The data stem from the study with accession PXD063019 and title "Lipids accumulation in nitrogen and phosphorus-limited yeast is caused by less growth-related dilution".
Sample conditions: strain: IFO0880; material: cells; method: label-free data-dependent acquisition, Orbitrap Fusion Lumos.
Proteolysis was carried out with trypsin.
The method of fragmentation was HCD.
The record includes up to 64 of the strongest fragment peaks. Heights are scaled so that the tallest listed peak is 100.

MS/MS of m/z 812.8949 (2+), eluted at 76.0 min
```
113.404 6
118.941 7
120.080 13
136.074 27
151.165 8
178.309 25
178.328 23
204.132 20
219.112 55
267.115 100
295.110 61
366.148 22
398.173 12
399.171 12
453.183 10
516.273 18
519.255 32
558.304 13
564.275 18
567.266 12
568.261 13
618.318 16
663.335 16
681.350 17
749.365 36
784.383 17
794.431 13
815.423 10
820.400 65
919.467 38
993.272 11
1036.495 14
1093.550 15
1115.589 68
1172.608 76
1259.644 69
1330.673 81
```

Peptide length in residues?
A total of 15 residues.

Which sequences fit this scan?
YMASGPVVAMVWEGK 99%

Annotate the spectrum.
Imm-Y (136.07); y2+ (204.13); a2+ (267.12); b2+ (295.11); b3+ (366.15); b4+ (453.18); y4+ (519.26); y10++ (558.30); y5+ (618.32); y6+ (749.37); y7+ (820.40); y8+ (919.47); y10+ (1115.59); y11+ (1172.61); y12+ (1259.64); y13+ (1330.67)